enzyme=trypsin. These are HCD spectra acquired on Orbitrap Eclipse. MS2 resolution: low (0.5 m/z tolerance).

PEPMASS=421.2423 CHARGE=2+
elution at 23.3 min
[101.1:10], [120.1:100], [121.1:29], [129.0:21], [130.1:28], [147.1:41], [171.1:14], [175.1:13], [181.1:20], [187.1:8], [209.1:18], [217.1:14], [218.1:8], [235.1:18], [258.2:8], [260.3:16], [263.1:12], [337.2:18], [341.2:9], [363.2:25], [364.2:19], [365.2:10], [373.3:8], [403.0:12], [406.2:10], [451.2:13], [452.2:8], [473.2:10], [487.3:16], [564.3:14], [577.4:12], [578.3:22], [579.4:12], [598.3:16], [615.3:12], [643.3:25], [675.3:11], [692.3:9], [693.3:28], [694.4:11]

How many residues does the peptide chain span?
The peptide is 7 residues long.

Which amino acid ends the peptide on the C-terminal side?
Residue: lysine (K).

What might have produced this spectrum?
- KDPKEPK | 85%

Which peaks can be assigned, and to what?
147.1 y1; 373.3 y3; 341.2 b3; 129.0 y1-H2O; 130.1 y1-NH3; 451.2 b4-H2O; 101.1 a1; 598.3 y5 or b5

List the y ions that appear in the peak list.
y1 and y3.